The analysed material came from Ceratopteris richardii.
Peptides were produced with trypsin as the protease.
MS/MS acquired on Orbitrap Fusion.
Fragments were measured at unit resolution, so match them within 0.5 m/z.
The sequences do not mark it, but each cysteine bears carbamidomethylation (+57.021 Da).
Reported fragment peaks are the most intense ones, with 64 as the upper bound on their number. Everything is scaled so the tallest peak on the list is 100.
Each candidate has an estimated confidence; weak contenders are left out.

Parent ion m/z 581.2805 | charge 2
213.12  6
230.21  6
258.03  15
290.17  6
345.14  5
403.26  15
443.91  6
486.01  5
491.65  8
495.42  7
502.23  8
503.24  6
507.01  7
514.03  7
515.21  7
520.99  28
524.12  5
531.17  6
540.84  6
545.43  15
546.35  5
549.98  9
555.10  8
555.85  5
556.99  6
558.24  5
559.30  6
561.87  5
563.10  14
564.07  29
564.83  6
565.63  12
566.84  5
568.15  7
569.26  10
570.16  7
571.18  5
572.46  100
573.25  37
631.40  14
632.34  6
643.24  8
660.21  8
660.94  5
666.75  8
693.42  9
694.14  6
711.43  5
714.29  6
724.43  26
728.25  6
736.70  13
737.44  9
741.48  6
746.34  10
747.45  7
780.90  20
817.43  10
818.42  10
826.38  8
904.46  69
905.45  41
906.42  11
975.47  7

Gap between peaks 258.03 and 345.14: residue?
Measured gap 87.11 versus residue mass 87.03: a match to serine (S).

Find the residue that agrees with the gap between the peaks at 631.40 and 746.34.
The gap comes to 114.94. The residue that fits is aspartate (D), residue mass 115.03.

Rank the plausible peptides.
  WASADEVLDR: 99%

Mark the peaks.
230.21,a2
258.03,b2
290.17,y2
345.14,b3
403.26,y3
502.23,y4
531.17,b5
572.46,precursor-H2O++
631.40,y5
660.21,b6
746.34,y6
817.43,y7
904.46,y8
905.45,y8 M+1
975.47,y9

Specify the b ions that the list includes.
b2, b3, b5 and b6.